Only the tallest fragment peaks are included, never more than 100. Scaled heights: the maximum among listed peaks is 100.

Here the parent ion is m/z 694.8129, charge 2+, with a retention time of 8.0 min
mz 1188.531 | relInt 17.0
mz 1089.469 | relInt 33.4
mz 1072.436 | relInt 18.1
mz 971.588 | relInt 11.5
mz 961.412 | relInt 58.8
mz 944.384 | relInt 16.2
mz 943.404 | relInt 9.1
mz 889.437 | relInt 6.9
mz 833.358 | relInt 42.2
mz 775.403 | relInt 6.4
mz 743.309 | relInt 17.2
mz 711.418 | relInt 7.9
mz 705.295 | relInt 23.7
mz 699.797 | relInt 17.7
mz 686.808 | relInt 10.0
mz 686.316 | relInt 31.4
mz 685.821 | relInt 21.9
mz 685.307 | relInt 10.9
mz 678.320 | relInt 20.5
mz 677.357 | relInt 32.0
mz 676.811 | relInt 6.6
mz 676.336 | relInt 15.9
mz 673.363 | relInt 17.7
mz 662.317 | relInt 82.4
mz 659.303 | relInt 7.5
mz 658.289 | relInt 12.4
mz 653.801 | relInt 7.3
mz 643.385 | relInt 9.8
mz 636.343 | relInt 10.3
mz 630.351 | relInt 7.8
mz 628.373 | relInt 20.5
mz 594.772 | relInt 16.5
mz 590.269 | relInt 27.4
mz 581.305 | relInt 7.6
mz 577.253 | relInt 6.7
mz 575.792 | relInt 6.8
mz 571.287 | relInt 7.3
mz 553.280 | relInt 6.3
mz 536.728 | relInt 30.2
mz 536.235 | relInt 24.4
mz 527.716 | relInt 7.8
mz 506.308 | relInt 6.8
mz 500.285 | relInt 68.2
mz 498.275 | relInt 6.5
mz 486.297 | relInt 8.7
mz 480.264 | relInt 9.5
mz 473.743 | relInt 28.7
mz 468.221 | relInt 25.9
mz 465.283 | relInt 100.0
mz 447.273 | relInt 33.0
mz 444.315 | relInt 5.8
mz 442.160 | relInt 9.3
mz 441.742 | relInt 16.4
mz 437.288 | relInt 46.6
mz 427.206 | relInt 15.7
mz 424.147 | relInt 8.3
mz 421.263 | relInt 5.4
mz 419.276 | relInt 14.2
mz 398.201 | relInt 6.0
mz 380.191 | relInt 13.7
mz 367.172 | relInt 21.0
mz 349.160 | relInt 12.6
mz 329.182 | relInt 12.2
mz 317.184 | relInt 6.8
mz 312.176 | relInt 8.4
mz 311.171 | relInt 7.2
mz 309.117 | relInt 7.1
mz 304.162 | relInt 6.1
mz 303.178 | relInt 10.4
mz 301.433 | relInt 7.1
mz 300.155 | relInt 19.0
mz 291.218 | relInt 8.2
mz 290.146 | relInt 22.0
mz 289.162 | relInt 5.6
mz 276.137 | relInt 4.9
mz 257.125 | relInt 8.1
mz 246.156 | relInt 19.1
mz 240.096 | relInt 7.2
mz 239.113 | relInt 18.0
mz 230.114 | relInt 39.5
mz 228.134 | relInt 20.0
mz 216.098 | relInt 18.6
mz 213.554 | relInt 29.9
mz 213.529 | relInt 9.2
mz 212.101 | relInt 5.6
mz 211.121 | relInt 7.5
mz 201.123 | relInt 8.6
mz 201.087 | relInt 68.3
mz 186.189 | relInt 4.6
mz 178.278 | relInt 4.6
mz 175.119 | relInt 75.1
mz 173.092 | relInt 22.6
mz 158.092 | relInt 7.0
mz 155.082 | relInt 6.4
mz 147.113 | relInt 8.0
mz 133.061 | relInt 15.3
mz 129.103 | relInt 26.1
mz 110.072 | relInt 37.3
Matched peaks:
* 175.119 = y1
* 290.146 = y2
* 427.206 = y3
* 590.269 = y4
* 705.295 = y5
* 833.358 = y6
* 961.412 = y7
* 1089.469 = y8
* 1188.531 = y9
* 594.772 = y9(2+)
* 201.087 = b2
* 300.155 = b3
* 158.092 = y1-NH3
* 943.404 = y7-H2O
* 944.384 = y7-NH3
* 1072.436 = y8-NH3
* 536.235 = y8-H2O(2+)
* 536.728 = y8-NH3(2+)
* 173.092 = a2
* 110.072 = H immonium
Match: AEVQQQDYHDR
Estimated confidence: confident, 99%
Runners-up: none
Modified residues: none
Chemical formula: C57H85N19O22
Monoisotopic mass: 1387.6117 Da
Precursor error: -0.3 ppm
Share of listed intensity explained: 32%
Bonds covered: 9 of 10
Measured neutral mass: 1387.611 Da
Stretches of unproven order: A1-E2

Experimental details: The sample was obtained from Danio rerio. Sample conditions: material: gastrointestinal tract. Protease: trypsin. Acquisition: HCD on Q Exactive HF.